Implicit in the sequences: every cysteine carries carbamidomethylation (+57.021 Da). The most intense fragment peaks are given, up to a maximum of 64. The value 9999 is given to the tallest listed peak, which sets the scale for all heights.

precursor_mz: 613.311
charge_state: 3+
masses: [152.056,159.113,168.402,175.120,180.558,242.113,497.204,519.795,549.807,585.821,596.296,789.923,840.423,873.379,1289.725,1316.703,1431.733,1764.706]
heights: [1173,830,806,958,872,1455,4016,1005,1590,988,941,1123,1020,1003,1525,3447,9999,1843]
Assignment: GTTFDFAIVQADRGSPR (prob. 0.90)
PTMs: none
Elemental formula: C80H124N24O26
Theoretical neutral mass: 1836.9119 Da
Share of listed intensity explained: 53%
Cleavages seen: 5 of 16
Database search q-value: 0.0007
Protein: Probable histone deacetylase complex subunit SAP18 (C16C10.4, Q09250)
Residues: 84-100
Species: Caenorhabditis elegans
Residues the ladder does not order: G1-T2, T3-F4, F6-A7, I8-P16
Ions assigned:
175.120 y1
549.807 y10^2
1316.703 y12
1431.733 y13
840.423 y15^2
242.113 b3-H2O

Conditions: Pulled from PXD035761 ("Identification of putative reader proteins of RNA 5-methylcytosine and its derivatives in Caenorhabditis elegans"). The sample derives from Caenorhabditis elegans. Experimental condition: material: whole worm lysate, RNA bait pulldown; time: gravid adult; medium: NGM plates with E. coli HB101. The protease used was trypsin. Measured on Q Exactive. Where isotope peaks gave a fragment's charge, it was converted to its singly charged m/z.